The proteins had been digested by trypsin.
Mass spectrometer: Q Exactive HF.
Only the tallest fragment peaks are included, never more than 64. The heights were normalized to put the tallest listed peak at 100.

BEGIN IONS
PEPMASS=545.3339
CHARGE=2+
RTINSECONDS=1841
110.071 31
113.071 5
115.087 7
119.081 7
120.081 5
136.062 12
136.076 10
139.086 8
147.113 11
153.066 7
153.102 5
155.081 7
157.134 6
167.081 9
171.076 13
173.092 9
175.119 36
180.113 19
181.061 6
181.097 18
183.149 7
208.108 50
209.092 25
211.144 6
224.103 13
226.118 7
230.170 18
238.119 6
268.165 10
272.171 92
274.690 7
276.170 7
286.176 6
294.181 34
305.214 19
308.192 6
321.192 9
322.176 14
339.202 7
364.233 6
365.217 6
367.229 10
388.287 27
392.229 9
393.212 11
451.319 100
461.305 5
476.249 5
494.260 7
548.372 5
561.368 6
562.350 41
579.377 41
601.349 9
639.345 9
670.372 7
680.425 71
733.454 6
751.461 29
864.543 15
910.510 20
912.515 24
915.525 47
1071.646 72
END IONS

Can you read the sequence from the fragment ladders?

The precursor sits at m/z 545.3339 with charge 2+, so the neutral mass is 1088.653 Da.

y ladder from the C-terminus, baseline water + proton = 19.018:
y1 451.319: +432.301 = K(+304.21)
y2 579.377: +128.058 = Q
y3 680.425: +101.048 = T
y4 751.461: +71.036 = A
y5 864.543: +113.082 = L/I
Step from the final y ion to the whole peptide (MH+): 225.12 = possibly P + Q

The b series is read from the N-terminus and starts from a proton (1.007):
b2 226.118: +225.111 = possibly P + Q
b3 339.202: +113.084 = L/I
b(n) 639.345: +300.143 = a gap that this step does not resolve
Step from the last b ion to MH+ less water: 432.30 = K(+304.21)

These steps get as far as {225.111}LATQK(tmtpro), leaving the gaps open. Leu and Ile weigh the same, so both are written L.

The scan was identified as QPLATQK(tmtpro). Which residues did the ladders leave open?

Gap 225.111 -> QP (225.111)
Calculated mass 1088.651 Da; observed 1088.653 Da.

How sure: 0.99
Assignments: b2-H2O = 208.11; b2-NH3 = 209.09; b2 = 226.12; internal-LAT-H2O = 268.17; internal-LAT = 286.18; tag ion = 305.21; b3-H2O = 321.19; b3-NH3 = 322.18; b3 = 339.20; y4-H2O²⁺ = 367.23; b4-H2O = 392.23; b4-NH3 = 393.21; y1 = 451.32; b5-NH3 = 494.26; y2-H2O = 561.37; y2-NH3 = 562.35; y2 = 579.38; b6 = 639.35; y3 = 680.43; y4-H2O = 733.45; y4 = 751.46; y5 = 864.54